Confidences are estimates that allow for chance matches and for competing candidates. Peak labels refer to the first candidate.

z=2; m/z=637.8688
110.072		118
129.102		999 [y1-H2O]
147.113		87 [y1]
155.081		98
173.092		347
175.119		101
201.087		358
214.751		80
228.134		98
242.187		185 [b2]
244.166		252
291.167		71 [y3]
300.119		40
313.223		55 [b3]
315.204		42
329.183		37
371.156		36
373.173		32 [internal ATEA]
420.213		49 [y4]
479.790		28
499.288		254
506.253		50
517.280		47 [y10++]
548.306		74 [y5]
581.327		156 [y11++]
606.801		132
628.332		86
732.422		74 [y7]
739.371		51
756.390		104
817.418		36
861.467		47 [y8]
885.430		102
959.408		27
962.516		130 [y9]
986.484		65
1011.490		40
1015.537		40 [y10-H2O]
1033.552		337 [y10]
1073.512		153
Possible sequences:
1. LKATEAIKESGK 99%
Modified residues: none; Calculated mass: 1273.7242 Da; Precursor mass error: -0.9 ppm; Matched intensity: 47%; Bonds covered: 9 of 11; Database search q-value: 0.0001; Protein match: Treacle protein (Tcof1, O08784); Observed mass: 1273.723 Da
Another precursor seems to contribute: AESTEQEPSAPK (2+), giving 201.087 (b2) | 244.166 (y2) | 315.204 (y3) | 499.288 (y5) | 628.332 (y6) | 756.390 (y7) | 885.430 (y8) | 986.484 (y9) | 1073.512 (y10)

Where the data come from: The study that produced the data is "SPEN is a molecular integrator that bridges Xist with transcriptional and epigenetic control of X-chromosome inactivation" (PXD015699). The sample was obtained from Mus musculus. Experimental condition: material: nuclear extract; extract: GFP-trap immunoprecipitate. Protease: trypsin. Fragmentation was carried out by HCD, with Q Exactive HF-X as the instrument.